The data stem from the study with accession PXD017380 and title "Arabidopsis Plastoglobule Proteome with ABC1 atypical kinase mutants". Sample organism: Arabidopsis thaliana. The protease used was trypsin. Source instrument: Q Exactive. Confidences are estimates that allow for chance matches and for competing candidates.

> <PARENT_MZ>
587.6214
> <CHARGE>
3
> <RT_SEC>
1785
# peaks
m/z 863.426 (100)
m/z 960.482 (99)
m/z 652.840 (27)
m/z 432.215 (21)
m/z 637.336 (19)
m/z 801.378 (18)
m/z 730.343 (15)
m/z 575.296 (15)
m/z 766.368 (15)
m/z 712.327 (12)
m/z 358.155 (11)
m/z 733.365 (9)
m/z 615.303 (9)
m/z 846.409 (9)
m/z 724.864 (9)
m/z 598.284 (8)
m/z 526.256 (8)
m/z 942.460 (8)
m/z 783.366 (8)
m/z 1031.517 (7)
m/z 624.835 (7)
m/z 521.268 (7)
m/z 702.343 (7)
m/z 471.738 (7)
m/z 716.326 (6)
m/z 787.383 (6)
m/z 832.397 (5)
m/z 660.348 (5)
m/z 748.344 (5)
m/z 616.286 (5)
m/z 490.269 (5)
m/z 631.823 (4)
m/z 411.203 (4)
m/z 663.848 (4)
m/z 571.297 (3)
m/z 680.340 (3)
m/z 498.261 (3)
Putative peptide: ADSVSK(fo)NAPPEFQNTK (20%); or (fo)-ADSVSKNAPPEFQNTK (10%); or other (70%)
Fragment ions (best match): 432.215 (y_7++) | 471.738 (y_8-H2O++) | 490.269 (y_4) | 598.284 (b_6-H2O) | 616.286 (b_6) | 637.336 (y_5) | 702.343 (a_7) | 712.327 (b_7-H2O) | 730.343 (b_7) | 748.344 (b_14-H2O++) | 766.368 (y_6) | 783.366 (b_8-H2O) | 801.378 (b_8) | 846.409 (y_7-NH3) | 863.426 (y_7) | 942.460 (y_8-H2O) | 960.482 (y_8) | 1031.517 (y_9)